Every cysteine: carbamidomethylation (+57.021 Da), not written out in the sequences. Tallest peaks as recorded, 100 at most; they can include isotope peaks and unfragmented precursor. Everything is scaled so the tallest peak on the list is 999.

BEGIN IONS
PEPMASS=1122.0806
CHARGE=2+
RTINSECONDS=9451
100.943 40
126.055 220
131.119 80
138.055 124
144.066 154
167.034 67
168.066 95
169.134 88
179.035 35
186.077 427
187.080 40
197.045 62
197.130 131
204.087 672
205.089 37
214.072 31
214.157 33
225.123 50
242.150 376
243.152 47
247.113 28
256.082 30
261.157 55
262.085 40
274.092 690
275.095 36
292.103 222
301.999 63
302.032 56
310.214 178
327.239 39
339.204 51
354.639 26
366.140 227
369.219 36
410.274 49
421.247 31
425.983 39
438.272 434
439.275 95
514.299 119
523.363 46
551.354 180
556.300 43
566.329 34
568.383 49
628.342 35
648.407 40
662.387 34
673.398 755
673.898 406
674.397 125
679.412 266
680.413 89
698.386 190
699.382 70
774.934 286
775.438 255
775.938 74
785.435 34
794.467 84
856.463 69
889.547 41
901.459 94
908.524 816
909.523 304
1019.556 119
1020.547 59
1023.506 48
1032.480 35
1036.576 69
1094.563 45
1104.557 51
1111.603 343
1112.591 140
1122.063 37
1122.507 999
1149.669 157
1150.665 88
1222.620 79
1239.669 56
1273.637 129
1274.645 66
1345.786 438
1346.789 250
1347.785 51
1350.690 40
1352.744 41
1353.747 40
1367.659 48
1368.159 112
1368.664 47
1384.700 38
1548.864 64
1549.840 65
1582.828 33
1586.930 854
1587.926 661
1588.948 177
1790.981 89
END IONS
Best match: LQPVLQPLPS(+656.23)PGVGGK
Estimated confidence: strong, 90%
Mods: O-linked sugar of composition HexNAc1Hex1NeuAc1 on S10; Chemical formula: C98H163N21O38; Error: -0.1 ppm; Explained intensity: 68%; Protein: Collagen alpha-3(VI) chain (COL6A3, P12111); Protein positions: 1216-1231; Taxon: Homo sapiens; Observed mass: 2242.147 Da
Ion assignments: 261.157 is y3 | 514.299 is y6 | 698.386 is y8 | 908.524 is y10 | 1036.576 is y11 | 1149.669 is y12 | 1345.786 is y14 | 673.398 is y14^2 | 242.150 is b2 | 339.204 is b3 | 438.272 is b4 | 551.354 is b5 | 679.412 is b6 | 889.547 is b8 | 1019.556 is y11-NH3 | 566.329 is y12-H2O^2 | 225.123 is b2-NH3 | 421.247 is b4-NH3 | 662.387 is b6-NH3 | 214.157 is a2 | 410.274 is a4 | 523.363 is a5 | 138.055 is ox HexNAc fragment | 144.066 is ox HexNAc fragment | 168.066 is ox HexNAc-2H2O | 186.077 is ox HexNAc-H2O | 204.087 is ox HexNAc | 274.092 is ox NeuAc-H2O | 292.103 is ox NeuAc | 366.140 is ox HexHexNAc | 1586.930 is Y0 | 169.134 is PV-CO internal | 197.130 is PV internal | 310.214 is PVL internal | 648.407 is PVLQPL internal | 187.080 is ox HexNAc-H2O iso1 | 205.089 is ox HexNAc iso1 | 243.152 is b2 iso1 | 275.095 is ox NeuAc-H2O iso1 | 439.275 is b4 iso1 | 673.898 is y14^2 iso1 | 674.397 is y14^2 iso2 | 680.413 is b6 iso1 | 909.523 is y10 iso1 | 1150.665 is y12 iso1 | 1346.789 is y14 iso1 | 1347.785 is y14 iso2 | 1587.926 is Y0 iso1

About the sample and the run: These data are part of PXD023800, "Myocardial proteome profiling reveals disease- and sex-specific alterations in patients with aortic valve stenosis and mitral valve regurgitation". The sample analysed here came from Homo sapiens. Sample details: run type: pooled QC; method: Q Exactive HF-X, label-free data-dependent acquisition, unfractionated. enzyme=trypsin. Which fragmentation method? HCD.